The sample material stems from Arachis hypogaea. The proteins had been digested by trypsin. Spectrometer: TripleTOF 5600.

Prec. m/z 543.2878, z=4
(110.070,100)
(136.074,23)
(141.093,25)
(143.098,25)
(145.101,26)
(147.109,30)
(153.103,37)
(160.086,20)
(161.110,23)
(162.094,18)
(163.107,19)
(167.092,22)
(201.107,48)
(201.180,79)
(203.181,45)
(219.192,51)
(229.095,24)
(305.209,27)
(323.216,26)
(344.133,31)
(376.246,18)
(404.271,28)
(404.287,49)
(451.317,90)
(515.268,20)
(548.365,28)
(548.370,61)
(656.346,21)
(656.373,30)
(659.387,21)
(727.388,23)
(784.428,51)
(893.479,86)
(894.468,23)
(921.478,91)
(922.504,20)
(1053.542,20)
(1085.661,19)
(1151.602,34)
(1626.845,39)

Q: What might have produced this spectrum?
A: (itraq8)-VHDAGHMVPMDQPK(itraq8) (prob. 99%)

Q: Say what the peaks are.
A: 110.070: Imm-H | 404.287: b1 | 451.317: y1 | 548.370: y2 | 656.373: b3 | 784.428: b5 | 921.478: b6 | 922.504: y5 | 1151.602: b8